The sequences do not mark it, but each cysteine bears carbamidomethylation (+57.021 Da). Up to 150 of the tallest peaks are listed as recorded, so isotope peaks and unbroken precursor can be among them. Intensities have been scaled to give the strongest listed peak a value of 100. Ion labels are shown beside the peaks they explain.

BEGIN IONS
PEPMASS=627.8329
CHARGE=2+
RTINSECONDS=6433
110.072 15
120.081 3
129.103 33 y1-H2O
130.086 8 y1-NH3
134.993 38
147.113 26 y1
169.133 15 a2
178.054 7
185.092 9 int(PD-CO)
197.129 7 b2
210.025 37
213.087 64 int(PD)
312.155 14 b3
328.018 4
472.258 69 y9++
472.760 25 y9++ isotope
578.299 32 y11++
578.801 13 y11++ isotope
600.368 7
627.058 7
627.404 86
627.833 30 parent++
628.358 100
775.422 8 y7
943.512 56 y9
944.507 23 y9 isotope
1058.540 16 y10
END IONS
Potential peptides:
1. VPDPAAETDLVK | 0.90
Matched intensity: 59%
Bond coverage: 5 of 11
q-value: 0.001
Protein match: 3-isopropylmalate dehydratase large subunit (leuC, Q88LE8)
Protein positions: 309-320
Taxon: Pseudomonas putida
Measured neutral mass: 1253.651 Da
Order not fixed by the main ion series: P4-A5, A6-V11

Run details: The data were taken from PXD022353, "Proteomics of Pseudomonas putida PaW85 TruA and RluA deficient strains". Source species: Pseudomonas putida KT2440. Recorded for this sample: strain: PaW85 (KT2440 isogenic); material: whole cells; genotype: truA deletion; medium: M9 glucose + casamino acids; time: mid-log phase. Digestion was done with trypsin. Tandem mass spectra were obtained on LTQ Orbitrap XL.